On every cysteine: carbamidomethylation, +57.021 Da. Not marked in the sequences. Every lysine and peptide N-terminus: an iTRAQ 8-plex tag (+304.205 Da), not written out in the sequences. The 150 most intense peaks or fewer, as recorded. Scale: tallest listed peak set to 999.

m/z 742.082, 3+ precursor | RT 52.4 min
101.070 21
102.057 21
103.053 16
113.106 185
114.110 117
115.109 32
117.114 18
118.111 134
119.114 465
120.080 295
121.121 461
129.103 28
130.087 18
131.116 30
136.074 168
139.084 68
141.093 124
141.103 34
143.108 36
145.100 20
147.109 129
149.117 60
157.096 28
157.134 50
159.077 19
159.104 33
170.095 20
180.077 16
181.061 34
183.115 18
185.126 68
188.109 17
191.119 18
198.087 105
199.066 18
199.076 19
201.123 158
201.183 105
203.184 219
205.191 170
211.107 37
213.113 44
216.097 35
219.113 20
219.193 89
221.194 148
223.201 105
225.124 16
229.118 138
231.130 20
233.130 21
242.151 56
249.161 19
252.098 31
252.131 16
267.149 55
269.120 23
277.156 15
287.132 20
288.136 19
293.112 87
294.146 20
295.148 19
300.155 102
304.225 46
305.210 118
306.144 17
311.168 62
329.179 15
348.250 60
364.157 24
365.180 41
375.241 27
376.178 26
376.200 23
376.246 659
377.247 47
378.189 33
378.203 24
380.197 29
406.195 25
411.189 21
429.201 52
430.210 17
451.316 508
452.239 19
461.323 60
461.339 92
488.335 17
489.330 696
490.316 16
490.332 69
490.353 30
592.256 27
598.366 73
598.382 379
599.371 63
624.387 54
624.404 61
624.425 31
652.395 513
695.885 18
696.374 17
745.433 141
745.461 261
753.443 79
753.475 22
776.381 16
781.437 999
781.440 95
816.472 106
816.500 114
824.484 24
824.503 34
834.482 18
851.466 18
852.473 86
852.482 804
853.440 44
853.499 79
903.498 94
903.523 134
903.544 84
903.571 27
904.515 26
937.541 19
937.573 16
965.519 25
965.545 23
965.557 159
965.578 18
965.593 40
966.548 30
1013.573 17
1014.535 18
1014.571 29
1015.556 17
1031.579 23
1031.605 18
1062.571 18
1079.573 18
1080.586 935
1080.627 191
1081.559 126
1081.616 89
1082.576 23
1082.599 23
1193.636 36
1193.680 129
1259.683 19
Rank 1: ALYEALDLQSAFFK
Conf.: 99%
Theoretical neutral mass: 2223.2401 Da | Explained intensity: 56% | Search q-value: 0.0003 | From protein: Farnesyl pyrophosphate synthase (Fdps, Q920E5) | Protein's organism: Mus musculus | Measured neutral mass: 2223.224 Da
Explained peaks: 451.316 -> y1; 598.382 -> y2; 745.461 -> y3; 816.500 -> y4; 903.523 -> y5; 1031.579 -> y6; 1259.683 -> y8; 376.246 -> b1; 489.330 -> b2; 652.395 -> b3; 781.440 -> b4; 852.473 -> b5; 965.557 -> b6; 1080.586 -> b7; 1193.680 -> b8; 1013.573 -> y6-H2O; 1014.571 -> y6-NH3; 1062.571 -> b7-H2O; 348.250 -> a1; 461.339 -> a2; 624.404 -> a3; 753.443 -> a4; 824.484 -> a5; 157.134 -> int. AL-CO; 159.077 -> int. SA; 185.126 -> int. AL; 191.119 -> int. AF-CO; 198.087 -> int. QS-H2O; 201.123 -> int. LD-CO; 216.097 -> int. QS; 219.113 -> int. AF; 229.118 -> int. LD; 242.151 -> int. LQ; 249.161 -> int. LY-CO; 277.156 -> int. LY; 287.132 -> int. QSA; 288.136 -> int. SAF-H2O; 293.112 -> int. YE; 300.155 -> int. ALD; 306.144 -> int. SAF; 311.168 -> int. LQS-H2O; 329.179 -> int. LQS; 406.195 -> int. LYE; 101.070 -> immonium Q; 136.074 -> immonium Y; 305.210 -> whole tag; 113.106 -> reporter; 114.110 -> reporter; 115.109 -> reporter; 117.114 -> reporter; 118.111 -> reporter; 119.114 -> reporter; 121.121 -> reporter; 377.247 -> b1 M+1; 490.332 -> b2 M+1

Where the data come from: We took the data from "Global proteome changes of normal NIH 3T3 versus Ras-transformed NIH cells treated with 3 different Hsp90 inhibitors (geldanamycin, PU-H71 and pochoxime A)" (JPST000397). Taxonomy: Mus musculus. The sample: material: cultured fibroblast cells; time: 24 h treatment; medium: DMEM with 10% fetal bovine serum; mixed in run: normal NIH-3T3 and Ras-transformed NIH-3T3 cells treated with vehicle (DMSO), geldanamycin, PU-H71 or pochoxime A. Enzyme: trypsin. Spectrometer: TripleTOF 5600.